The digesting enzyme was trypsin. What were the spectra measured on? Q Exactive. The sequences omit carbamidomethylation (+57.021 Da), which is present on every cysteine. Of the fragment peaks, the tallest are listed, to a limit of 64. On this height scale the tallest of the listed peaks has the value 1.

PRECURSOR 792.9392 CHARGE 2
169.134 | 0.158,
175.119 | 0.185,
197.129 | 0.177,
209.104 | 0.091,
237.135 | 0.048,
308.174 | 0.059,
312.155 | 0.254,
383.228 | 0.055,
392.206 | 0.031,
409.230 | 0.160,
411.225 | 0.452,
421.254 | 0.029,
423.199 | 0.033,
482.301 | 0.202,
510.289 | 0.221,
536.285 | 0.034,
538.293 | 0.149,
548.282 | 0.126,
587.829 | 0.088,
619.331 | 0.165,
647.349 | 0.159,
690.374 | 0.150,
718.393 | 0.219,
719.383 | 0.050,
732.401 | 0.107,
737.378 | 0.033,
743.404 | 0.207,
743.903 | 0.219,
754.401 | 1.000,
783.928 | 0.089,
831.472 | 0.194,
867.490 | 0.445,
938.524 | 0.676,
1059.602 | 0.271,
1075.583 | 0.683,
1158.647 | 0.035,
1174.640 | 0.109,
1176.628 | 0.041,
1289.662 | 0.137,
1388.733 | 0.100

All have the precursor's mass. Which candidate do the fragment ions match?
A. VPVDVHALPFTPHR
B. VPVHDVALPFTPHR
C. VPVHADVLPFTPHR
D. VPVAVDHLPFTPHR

Answer: A
The counts of b and y ions that match are 19 for A, 16 for B, 14 for C and 13 for D.

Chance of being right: 99%
Peak labels:
y1 +R: 175.119
y3 +PH: 409.230
y6 +PFT: 754.401
y7 +L: 867.490
y8 +A: 938.524
y10 +VH: 1174.640
y10++: 587.829
y11 +D: 1289.662
y12 +V: 1388.733
y13++ +P: 743.404
b2 +VP: 197.129
b4 +VD: 411.225
b5 +V: 510.289
b6 +H: 647.349
b7 +A: 718.393
b8 +L: 831.472
b10 +PF: 1075.583
b10++: 538.293
b11 +T: 1176.628
y3-NH3: 392.206
y6-NH3: 737.378
b11-H2O: 1158.647
a2: 169.134
a4: 383.228
parent-H2O++: 783.928
int HA: 209.104
int VH: 237.135
int VHA: 308.174
int PVD: 312.155
int VHAL: 421.254
int DVHA: 423.199
int PVDVH: 548.282
y13++ isotope: 743.903